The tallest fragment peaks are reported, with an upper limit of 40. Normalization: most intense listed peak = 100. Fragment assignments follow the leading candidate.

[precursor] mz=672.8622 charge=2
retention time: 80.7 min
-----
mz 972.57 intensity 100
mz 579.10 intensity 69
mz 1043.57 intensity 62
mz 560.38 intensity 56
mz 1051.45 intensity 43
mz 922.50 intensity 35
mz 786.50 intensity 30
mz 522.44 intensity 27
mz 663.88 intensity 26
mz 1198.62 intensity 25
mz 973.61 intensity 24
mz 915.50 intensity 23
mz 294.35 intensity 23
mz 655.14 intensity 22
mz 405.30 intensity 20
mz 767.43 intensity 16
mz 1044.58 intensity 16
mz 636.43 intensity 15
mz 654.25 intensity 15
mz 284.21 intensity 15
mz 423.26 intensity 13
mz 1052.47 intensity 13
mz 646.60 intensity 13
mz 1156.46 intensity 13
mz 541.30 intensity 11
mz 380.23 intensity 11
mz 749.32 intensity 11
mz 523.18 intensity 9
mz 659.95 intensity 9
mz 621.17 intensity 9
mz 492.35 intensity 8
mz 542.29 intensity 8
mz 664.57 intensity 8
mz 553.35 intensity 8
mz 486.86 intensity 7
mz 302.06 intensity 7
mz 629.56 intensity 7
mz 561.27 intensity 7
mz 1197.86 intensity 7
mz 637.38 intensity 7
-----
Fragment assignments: y2 at 294.35, y3 at 423.26, y4 at 560.38, y6 at 786.50, y7 at 915.50, y8 at 972.57, y8++ at 486.86, y9 at 1043.57, y9++ at 522.44, y10++ at 579.10, y11++ at 629.56, b3 at 302.06, b9 at 922.50, b10 at 1051.45, b11 at 1198.62, y3-H2O at 405.30, b3-H2O at 284.21, b6-H2O at 541.30, b8-H2O at 767.43, parent-H2O++ at 663.88, y4 iso1 at 561.27, y8 iso1 at 973.61, y9 iso1 at 1044.58, b10 iso1 at 1052.47
Candidate: STIAGELIHEFK
Match probability: 99%
Modified residues: none
Molecular formula: C61H97N15O19
Calculated monoisotopic mass: 1343.7085 Da
Mass error: +1.0 ppm
Explained intensity: 80%
Cleavages seen: 10 of 11
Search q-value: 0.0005
Protein match: Probable gluconokinase (YDR248C, Q03786)
Location: 25-36
Measured neutral mass: 1343.710 Da

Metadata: The sample was prepared from Saccharomyces cerevisiae. The study looks for older proteins that are asymmetrically kept by budding yeast mother cells during division. Cells were synchronized in G1 with alpha-factor mating pheromone, then grown through one cycle while newly made proteins were labelled with a stable isotope amino acid. Mother and daughter cells were then separated and analysed in three datasets, each split into fractions. Sample conditions: material: mother cells; treatment: alpha-factor synchronization; time: one cell cycle after G1 release; fraction: fraction 9. Proteolysis was carried out with trypsin. MS/MS acquired on LTQ Orbitrap. MS2 resolution: low (0.5 m/z tolerance).